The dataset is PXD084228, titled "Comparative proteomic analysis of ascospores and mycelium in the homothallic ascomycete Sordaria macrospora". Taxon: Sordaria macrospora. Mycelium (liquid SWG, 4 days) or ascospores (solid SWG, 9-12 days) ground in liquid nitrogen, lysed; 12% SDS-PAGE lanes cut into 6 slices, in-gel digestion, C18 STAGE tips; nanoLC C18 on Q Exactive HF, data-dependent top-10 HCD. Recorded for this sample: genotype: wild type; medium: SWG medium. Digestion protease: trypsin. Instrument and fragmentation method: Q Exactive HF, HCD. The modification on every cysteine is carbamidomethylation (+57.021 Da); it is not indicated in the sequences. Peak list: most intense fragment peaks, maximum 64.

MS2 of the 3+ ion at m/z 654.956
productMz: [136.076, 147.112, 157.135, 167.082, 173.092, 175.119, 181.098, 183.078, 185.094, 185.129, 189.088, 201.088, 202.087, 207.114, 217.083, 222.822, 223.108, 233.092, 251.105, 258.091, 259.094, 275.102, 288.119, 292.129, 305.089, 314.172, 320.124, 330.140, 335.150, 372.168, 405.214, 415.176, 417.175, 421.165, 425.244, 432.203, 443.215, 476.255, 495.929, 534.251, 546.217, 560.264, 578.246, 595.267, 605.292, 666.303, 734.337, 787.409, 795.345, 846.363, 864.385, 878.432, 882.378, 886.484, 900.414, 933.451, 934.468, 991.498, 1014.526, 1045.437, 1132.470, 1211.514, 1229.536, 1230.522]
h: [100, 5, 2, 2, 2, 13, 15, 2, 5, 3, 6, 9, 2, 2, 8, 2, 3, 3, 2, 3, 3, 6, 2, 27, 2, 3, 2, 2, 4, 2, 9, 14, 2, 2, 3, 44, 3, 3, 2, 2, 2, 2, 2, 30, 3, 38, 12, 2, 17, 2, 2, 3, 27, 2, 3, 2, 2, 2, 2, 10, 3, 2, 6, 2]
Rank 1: YQLAEEPSYSEAYPCR [99%]
Modified residues: only the fixed ones
Elemental formula: C86H123N21O30S
Theoretical neutral mass: 1961.8465 Da
Share of listed intensity explained: 85%
Bond coverage: 14 of 15
Organism: Sordaria macrospora
Neutral mass: 1961.846 Da
Order not fixed by the main ion series: Y1-Q2
Identified fragments: 136.076 [Y immonium], 157.135 [internal-LA-CO], 167.082 [internal-PS-H2O], 173.092 [internal-AE-CO], 175.119 [y1], 183.078 [internal-AE-H2O], 185.094 [internal-PS], 185.129 [internal-LA], 189.088 [internal-SE-CO], 201.088 [internal-AE], 217.083 [internal-SE], 223.108 [internal-SY-CO], 233.092 [internal-SY-H2O], 251.105 [internal-SY], 258.091 [internal-PC], 259.094 [internal-EE], 275.102 [b2-NH3], 288.119 [internal-SEA], 292.129 [b2], 314.172 [internal-LAE], 335.150 [y2], 405.214 [b3], 415.176 [y3-NH3], 432.203 [y3], 443.215 [internal-LAEE], 476.255 [b4], 595.267 [y4], 605.292 [b5], 666.303 [y5], 734.337 [b6], 795.345 [y6], 882.378 [y7], 1045.437 [y8], 1132.470 [y9], 1211.514 [y10-H2O], 1229.536 [y10]